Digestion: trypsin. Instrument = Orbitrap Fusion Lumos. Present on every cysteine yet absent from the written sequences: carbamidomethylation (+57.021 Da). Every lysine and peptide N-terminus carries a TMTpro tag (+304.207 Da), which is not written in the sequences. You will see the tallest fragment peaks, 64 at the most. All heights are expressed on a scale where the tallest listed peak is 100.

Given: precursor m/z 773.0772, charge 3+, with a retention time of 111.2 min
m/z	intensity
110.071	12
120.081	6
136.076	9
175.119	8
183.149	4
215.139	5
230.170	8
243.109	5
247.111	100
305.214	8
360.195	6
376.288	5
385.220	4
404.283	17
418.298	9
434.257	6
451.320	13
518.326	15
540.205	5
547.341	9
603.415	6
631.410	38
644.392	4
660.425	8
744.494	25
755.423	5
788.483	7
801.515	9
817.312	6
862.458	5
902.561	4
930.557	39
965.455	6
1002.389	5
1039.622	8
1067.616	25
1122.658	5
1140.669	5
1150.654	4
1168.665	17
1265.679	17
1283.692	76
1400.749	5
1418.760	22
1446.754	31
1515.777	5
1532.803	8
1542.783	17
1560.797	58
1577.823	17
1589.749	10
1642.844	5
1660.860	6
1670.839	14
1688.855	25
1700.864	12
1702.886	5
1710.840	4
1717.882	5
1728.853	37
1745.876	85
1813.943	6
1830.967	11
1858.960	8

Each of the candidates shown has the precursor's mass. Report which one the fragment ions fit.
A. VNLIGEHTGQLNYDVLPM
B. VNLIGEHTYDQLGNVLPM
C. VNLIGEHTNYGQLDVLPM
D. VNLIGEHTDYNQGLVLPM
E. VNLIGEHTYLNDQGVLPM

(D)
Match counts for b and y ions: 11 for A, 12 for B, 11 for C, 16 for D and 11 for E.

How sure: 99%
Ions assigned:
247.111	y2+
1745.876	b13+
1283.692	b9+
1560.797	b11+
930.557	b6+
631.410	b3+
1728.853	b13-NH3+
1446.754	b10+
1688.855	b12+
1067.616	b7+
744.494	b4+
1418.760	a10+
1168.665	b8+
404.283	b1+
1265.679	b9-H2O+
1542.783	b11-H2O+
518.326	b2+
1670.839	b12-H2O+
110.071	imm(H)
1830.967	a14+
136.076	imm(Y)
801.515	b5+
305.214	cleaved tag
1858.960	b14+
1039.622	a7+
1532.803	a11+
603.415	a3+
1660.860	a12+
360.195	y3+
1717.882	a13+
243.109	internal NQ
376.288	a1+
1140.669	a8+
902.561	a6+
1150.654	b8-H2O+